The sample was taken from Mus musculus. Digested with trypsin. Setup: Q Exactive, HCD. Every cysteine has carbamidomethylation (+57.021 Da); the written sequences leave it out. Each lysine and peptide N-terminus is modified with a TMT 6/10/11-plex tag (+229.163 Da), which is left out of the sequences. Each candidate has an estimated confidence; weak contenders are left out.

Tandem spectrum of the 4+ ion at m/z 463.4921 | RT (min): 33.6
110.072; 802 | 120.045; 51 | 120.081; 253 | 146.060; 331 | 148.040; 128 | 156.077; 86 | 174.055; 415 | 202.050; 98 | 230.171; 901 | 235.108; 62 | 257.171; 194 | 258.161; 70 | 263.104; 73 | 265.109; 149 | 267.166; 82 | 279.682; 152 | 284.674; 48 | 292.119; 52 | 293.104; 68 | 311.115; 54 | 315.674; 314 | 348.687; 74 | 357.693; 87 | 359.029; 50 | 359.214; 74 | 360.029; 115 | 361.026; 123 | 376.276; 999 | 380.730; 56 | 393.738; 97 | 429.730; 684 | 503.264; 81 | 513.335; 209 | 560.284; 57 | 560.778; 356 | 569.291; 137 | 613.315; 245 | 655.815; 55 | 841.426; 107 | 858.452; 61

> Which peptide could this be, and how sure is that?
{"ERDLDFDW(+31.99)HK": "90%"}

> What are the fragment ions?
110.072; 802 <imm(H)> | 120.045; 51 <none> | 120.081; 253 <imm(F)> | 146.060; 331 <none> | 148.040; 128 <none> | 156.077; 86 <none> | 174.055; 415 <none> | 202.050; 98 <none> | 230.171; 901 <whole tag> | 235.108; 62 <DF-CO internal> | 257.171; 194 <y2^2+> | 258.161; 70 <b2^2+> | 263.104; 73 <DF internal> | 265.109; 149 <none> | 267.166; 82 <none> | 279.682; 152 <none> | 284.674; 48 <none> | 292.119; 52 <none> | 293.104; 68 <none> | 311.115; 54 <none> | 315.674; 314 <b3^2+> | 348.687; 74 <none> | 357.693; 87 <y3-NH3^2+> | 359.029; 50 <none> | 359.214; 74 <b1> | 360.029; 115 <none> | 361.026; 123 <none> | 376.276; 999 <y1> | 380.730; 56 <none> | 393.738; 97 <none> | 429.730; 684 <b5^2+> | 503.264; 81 <b6^2+> | 513.335; 209 <y2> | 560.284; 57 <none> | 560.778; 356 <b7^2+> | 569.291; 137 <none> | 613.315; 245 <b3-NH3> | 655.815; 55 <none> | 841.426; 107 <b5-NH3> | 858.452; 61 <b5>

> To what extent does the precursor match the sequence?
The error is +1.5 ppm, given a calculated m/z of 463.4914.